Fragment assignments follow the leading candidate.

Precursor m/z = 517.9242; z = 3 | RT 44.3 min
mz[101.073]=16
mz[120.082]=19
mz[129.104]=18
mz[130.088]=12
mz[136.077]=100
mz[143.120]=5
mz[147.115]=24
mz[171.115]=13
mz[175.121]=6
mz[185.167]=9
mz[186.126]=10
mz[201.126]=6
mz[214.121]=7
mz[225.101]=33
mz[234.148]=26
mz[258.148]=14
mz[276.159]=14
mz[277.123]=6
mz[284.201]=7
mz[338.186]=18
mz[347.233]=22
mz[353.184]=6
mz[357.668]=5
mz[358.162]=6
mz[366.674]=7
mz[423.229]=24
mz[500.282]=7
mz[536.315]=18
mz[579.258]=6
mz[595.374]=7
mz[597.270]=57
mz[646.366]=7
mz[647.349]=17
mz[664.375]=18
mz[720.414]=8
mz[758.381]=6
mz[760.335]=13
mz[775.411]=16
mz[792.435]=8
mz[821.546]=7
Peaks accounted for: 101.07 (immonium Q), 120.08 (immonium F), 129.10 (y1-H2O), 130.09 (y1-NH3), 136.08 (immonium Y), 143.12 (internal LG-CO), 147.12 (y1), 171.12 (internal LG), 225.10 (b2), 258.15 (y2-H2O), 276.16 (y2), 277.12 (internal FE), 338.19 (b3), 423.23 (y3), 536.32 (y4), 579.26 (b6-H2O), 597.27 (b6), 646.37 (y5-H2O), 647.35 (y5-NH3), 664.38 (y5), 760.34 (b7), 775.41 (y6-NH3), 792.44 (y6)
ID: SHLGSDYQQLFEK (confidence 0.99)
Mods: none | Elemental formula: C69H102N18O23 | Theoretical neutral mass: 1550.7365 Da | Share of listed intensity explained: 76% | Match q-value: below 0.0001 | Measured neutral mass: 1550.751 Da

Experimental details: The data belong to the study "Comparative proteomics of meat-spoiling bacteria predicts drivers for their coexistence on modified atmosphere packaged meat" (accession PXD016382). Cells lysed in 8 M urea by bead beating, reduced (DTT), alkylated (chloroacetamide), trypsin digested, desalted; nanoLC C18 50 min gradient on Q Exactive HF-X, DDA, HCD, positive mode, label-free quantification. Proteolysis was carried out with trypsin. Fragmentation: HCD; instrument: Q Exactive HF-X.